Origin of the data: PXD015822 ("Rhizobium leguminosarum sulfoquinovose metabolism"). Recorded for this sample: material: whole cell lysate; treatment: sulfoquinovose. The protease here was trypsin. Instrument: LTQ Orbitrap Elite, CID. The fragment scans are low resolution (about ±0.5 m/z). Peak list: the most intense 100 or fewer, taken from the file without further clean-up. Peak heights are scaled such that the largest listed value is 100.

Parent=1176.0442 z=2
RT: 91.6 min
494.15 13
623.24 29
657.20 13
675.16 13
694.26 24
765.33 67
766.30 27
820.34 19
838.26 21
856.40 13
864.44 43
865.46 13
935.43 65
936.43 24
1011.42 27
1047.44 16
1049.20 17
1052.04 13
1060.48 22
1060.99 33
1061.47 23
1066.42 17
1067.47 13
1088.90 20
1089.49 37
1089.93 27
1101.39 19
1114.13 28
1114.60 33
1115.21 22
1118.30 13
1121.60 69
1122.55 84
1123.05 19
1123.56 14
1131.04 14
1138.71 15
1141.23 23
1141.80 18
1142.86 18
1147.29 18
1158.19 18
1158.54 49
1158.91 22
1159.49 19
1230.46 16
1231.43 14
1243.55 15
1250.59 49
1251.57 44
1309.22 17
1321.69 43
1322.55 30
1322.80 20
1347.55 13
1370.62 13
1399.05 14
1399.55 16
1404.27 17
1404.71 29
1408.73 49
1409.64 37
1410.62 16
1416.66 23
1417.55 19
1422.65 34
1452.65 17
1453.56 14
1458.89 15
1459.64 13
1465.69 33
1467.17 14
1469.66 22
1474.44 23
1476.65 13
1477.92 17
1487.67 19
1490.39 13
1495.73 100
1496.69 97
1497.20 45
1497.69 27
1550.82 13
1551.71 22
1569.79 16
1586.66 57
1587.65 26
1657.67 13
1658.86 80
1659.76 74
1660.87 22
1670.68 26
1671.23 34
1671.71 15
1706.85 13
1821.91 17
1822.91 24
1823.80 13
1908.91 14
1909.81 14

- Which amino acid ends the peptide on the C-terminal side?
  Lysine, symbol K.

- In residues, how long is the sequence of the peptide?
  It has 22 residues.

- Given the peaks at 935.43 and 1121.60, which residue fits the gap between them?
  The gap is 186.17, which matches tryptophan (W), residue mass 186.08.

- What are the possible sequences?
  SSGPNSYYSSAEWAVAAEYAIK
Assignment confidence: 0.99

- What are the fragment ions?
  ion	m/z
y4	494.15
y5	623.24
y6	694.26
y7	765.33
y8	864.44
y9	935.43
y10	1121.60
y11	1250.59
y12	1321.69
y13	1408.73
y14	1495.73
y15	1658.86
y16	1821.91
y17	1908.91
y19++	1060.99
y20++	1089.49
b8	856.40
b11	1101.39
b12	1230.46
b13	1416.66
b14	1487.67
b15	1586.66
b16	1657.67
b7-H2O	675.16
b8-H2O	838.26
b13-NH3	1399.55
b14-H2O	1469.66
y7 isotope	766.30
y8 isotope	865.46
y9 isotope	936.43
b12 isotope	1231.43
y11 isotope	1251.57
y12 isotope	1322.55
y13 isotope	1409.64
b13 isotope	1417.55
y14 isotope	1496.69
b15 isotope	1587.65
y15 isotope	1659.76
y16 isotope	1822.91
y17 isotope	1909.81

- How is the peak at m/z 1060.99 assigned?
  The ion observed at m/z 1060.99 is y19++. It represents the last 19 residues (PNSYYSSAEWAVAAEYAIK), charge 2+.

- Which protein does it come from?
  Outer membrane protein IIIA (ropA, Q05811, Rhizobium leguminosarum), residues 258 to 279 (other genes whose proteins hold it: 2).